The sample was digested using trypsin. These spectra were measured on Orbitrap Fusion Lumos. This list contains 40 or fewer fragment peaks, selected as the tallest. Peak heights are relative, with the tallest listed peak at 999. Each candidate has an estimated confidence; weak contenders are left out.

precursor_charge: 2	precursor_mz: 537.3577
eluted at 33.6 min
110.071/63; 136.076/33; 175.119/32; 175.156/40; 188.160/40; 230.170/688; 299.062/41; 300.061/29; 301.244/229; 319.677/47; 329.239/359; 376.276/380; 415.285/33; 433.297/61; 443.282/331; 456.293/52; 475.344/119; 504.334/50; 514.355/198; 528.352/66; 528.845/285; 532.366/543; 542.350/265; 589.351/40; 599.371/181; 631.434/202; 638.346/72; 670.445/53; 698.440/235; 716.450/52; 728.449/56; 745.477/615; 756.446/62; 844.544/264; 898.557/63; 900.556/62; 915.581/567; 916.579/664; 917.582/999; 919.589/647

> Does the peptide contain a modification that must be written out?
Yes. Mods: a TMT 6/10/11-plex tag on the N-terminus and a TMT 6/10/11-plex tag on K7.

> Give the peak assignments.
376.276 is y(1); 433.297 is y(2); 504.334 is y(3); 745.477 is y(6); 329.239 is b(1); 698.440 is b(6); 415.285 is y(2)-H2O; 728.449 is y(6)-NH3; 301.244 is a(1); 670.445 is a(6); 528.352 is parent-H2O 2+; 528.845 is parent-NH3 2+; 230.170 is cleaved tag

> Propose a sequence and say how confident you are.
[TMT6plex]-VALGAGK[TMT6plex] 0.85; else other 0.15

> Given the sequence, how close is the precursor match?
Error -0.2 ppm vs. calculated m/z 537.3578.